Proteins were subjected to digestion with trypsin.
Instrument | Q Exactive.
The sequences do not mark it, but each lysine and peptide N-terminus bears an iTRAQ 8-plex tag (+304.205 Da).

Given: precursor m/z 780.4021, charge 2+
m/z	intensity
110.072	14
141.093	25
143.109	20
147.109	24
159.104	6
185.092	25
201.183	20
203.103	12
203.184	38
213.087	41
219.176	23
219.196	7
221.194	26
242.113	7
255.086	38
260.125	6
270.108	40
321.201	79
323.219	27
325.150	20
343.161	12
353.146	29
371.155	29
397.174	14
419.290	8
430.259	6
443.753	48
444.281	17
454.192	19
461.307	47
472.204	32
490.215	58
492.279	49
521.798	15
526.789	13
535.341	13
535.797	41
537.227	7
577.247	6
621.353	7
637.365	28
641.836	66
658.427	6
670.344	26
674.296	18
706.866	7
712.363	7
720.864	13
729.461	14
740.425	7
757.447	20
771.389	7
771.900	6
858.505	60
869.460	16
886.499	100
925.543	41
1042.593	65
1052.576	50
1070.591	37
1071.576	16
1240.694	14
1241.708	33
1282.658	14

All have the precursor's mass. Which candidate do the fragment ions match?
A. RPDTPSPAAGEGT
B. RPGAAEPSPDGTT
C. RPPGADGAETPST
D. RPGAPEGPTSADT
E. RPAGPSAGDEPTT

Selected: B, RPGAAEPSPDGTT.

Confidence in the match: almost certain, 99%
Assignments:
b6 886.499
b10^2 641.836
a8 1042.593
a6 858.505
y5 490.215
b8-H2O 1052.576
b7^2 492.279
b6^2 443.753
b1 461.307
internal PD 213.087
b8^2 535.797
internal PDG 270.108
b8 1070.591
y5-H2O 472.204
internal PDGT 371.155
b11^2 670.344
internal PS 185.092
b5 757.447
internal PSPDG 454.192
y7 674.296
b6-NH3 869.460
a5 729.461
b10 1282.658
b12^2 720.864
b8-H2O^2 526.789
y2-H2O 203.103
prec-H2O^2 771.389
b12-NH3^2 712.363
b5-NH3 740.425
prec-NH3^2 771.900
y6 577.247
y3-H2O 260.125